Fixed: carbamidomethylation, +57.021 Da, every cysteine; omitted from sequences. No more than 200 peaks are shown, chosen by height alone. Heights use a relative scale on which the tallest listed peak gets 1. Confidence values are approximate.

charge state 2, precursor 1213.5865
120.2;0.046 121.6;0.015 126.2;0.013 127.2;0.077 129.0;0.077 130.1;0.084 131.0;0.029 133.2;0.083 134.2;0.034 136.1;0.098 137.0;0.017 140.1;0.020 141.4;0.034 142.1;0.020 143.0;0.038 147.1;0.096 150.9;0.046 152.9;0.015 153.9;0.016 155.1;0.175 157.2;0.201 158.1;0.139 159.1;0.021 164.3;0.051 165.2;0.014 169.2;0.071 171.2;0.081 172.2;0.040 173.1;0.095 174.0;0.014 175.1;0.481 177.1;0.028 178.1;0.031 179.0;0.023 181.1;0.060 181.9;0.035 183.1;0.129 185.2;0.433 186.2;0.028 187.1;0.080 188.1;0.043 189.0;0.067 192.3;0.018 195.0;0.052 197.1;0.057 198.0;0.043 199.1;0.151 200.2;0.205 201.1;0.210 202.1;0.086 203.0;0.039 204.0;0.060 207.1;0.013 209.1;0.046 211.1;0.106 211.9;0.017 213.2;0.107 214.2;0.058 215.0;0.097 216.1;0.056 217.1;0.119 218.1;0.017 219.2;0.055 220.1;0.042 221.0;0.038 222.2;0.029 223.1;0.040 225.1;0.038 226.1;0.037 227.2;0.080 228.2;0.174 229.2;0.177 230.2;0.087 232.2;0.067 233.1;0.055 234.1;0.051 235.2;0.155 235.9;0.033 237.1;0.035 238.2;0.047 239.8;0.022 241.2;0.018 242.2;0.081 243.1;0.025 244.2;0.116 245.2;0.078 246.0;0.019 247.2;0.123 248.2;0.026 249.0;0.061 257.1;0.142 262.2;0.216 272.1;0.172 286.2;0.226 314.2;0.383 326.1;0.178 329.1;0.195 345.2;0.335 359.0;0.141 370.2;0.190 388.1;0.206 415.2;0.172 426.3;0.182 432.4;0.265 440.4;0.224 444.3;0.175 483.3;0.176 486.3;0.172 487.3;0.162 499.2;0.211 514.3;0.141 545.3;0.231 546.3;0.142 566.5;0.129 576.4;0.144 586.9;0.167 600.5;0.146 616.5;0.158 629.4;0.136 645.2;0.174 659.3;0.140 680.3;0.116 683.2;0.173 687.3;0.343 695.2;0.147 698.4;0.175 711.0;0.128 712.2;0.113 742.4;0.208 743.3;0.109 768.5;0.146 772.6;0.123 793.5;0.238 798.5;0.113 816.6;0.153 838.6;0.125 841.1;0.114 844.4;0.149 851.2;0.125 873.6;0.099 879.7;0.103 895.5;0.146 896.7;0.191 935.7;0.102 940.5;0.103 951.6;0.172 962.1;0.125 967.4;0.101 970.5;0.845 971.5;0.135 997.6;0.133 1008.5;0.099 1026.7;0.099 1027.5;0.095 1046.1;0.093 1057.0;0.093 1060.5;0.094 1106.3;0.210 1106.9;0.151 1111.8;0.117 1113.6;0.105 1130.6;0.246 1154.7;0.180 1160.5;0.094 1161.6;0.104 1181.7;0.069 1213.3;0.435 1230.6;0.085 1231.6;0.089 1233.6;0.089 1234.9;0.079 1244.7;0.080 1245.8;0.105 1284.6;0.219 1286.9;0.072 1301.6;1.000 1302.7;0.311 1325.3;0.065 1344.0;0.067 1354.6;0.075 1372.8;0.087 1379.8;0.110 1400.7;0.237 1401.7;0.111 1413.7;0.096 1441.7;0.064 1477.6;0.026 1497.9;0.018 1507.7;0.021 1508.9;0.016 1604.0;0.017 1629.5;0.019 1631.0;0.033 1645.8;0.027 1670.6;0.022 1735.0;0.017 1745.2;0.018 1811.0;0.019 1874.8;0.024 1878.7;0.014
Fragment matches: [(175.1, "y1 +R"), (345.2, "y3 +GL"), (545.3, "y5 +LS"), (616.5, "y6 +A"), (687.3, "y7 +A"), (873.6, "y9 +GE"), (970.5, "y10 +P"), (1130.6, "y11 +C"), (1244.7, "y12 +N"), (1301.6, "y13 +G"), (1400.7, "y14 +V"), (1057.0, "y20++"), (185.2, "b2 +LA"), (314.2, "b3 +E"), (629.4, "b6 +VDT"), (415.2, "y4-NH3"), (798.5, "y8-H2O"), (1284.6, "y13-NH3"), (698.4, "b7-H2O"), (1008.5, "b9-H2O"), (286.2, "a3"), (157.2, "a2 or y1-H2O"), (120.2, "immonium F"), (136.1, "immonium Y"), (971.5, "y10 isotope"), (1302.7, "y13 isotope"), (1401.7, "y14 isotope")]
Suggested sequence: LAEVDTSYFVGNCPGEAALSGLR (99%)
Mods: only the fixed ones
Molecular formula: C105H164N28O36S
Intensity explained: 30%
Bond coverage: 14 of 22
Source protein: Probable allantoicase (alc, I7FL39)
Order not shown by the fragments: L1-A2, V4-T6, S7-F9, G15-E16, L19-S20, G21-L22

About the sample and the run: Derived from Mycolicibacterium smegmatis. Conditions of this sample: material: whole cells; medium: Middlebrook 7H9; time: mid-exponential phase (OD600 0.8); genotype: wild type. Digest: trypsin. The spectra were recorded on Orbitrap Fusion. Fragment masses are of low resolution, good to about 0.5 m/z.